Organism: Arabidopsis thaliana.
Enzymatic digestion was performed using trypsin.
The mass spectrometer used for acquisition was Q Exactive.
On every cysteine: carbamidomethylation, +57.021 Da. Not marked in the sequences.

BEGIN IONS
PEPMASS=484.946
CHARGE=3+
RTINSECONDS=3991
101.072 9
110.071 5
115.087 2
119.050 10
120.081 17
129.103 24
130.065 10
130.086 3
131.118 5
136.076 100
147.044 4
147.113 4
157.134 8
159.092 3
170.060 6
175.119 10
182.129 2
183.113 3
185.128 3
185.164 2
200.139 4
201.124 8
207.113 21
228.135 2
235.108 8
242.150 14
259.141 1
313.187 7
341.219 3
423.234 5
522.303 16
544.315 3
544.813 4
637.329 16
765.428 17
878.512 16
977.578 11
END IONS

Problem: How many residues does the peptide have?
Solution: A total of 12 residues.

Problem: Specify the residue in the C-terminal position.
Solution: Arginine (R)

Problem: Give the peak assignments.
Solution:
  175.119 y1
  423.234 y3
  522.303 y4
  637.329 y5
  765.428 y6
  878.512 y7
  977.578 y8
  235.108 b2
  259.141 y2-NH3
  544.315 y9-H2O(2+)
  544.813 y9-NH3(2+)
  207.113 a2
  157.134 AL-CO internal
  185.128 AL internal
  200.139 QV-CO internal
  228.135 QV internal
  242.150 LQ internal
  313.187 ALQ internal
  341.219 LQV internal
  101.072 Imm-Q
  120.081 Imm-F
  136.076 Imm-Y

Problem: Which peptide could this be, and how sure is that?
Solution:
1. YALQVIKDVFTR - near certain

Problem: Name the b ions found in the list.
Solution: b2.